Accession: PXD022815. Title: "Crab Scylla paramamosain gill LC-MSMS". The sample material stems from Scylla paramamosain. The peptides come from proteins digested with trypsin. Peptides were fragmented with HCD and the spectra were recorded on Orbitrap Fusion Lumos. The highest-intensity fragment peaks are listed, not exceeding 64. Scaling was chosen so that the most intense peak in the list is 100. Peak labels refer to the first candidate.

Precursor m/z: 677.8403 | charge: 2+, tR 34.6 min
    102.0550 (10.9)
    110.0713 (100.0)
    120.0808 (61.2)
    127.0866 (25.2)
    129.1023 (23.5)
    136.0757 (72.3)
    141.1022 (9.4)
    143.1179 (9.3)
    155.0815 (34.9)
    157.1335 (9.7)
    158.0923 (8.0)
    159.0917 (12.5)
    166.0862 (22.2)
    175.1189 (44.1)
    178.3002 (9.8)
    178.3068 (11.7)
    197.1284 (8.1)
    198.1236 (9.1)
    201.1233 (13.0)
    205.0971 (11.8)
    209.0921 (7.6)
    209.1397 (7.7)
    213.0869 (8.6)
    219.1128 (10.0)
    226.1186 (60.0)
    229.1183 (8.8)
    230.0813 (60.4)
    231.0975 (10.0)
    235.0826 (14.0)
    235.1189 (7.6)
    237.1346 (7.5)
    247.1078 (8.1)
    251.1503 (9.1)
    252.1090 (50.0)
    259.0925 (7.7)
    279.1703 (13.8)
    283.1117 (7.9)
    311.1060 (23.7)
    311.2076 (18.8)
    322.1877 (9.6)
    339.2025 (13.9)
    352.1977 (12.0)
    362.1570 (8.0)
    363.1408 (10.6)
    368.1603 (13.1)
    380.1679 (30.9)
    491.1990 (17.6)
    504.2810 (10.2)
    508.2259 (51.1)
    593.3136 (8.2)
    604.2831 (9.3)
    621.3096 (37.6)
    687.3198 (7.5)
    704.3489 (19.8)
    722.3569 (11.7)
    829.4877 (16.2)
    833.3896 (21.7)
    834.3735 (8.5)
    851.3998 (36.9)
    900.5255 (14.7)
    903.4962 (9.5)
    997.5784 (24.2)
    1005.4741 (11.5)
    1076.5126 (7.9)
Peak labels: imm. E = 102.0550 | imm. H = 110.0713 | imm. F = 120.0808 | internal-PG-CO = 127.0866 | internal-PG = 155.0815 | y1 = 166.0862 | internal-TE-H2O = 213.0869 | internal-PGA = 226.1186 | internal-TE = 231.0975 | b2-NH3 = 235.0826 | b2 = 252.1090 | y2 = 279.1703 | internal-PGAL = 339.2025 | b3-H2O = 362.1570 | b3-NH3 = 363.1408 | b3 = 380.1679 | b4-NH3 = 491.1990 | y5 = 504.2810 | b4 = 508.2259 | a5 = 593.3136 | b5-NH3 = 604.2831 | b5 = 621.3096 | b6-H2O = 704.3489 | b6 = 722.3569 | b7-H2O = 833.3896 | b7-NH3 = 834.3735 | b7 = 851.3998 | b9 = 1005.4741 | b10 = 1076.5126
Putative IDs:
#1 NHQQITEPGALF: confident
Calculated mass: 1353.6677 Da | Share of listed intensity explained: 57% | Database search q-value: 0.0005 | From protein: Integrin alpha-2 domain-containing protein (O3P69_016477, A0AAW0TEJ4) | Protein positions: 79-90 | Organism: Scylla paramamosain | Specificity: one end was not made by the enzyme | Residues the ladder does not order: N1-H2, P8-G9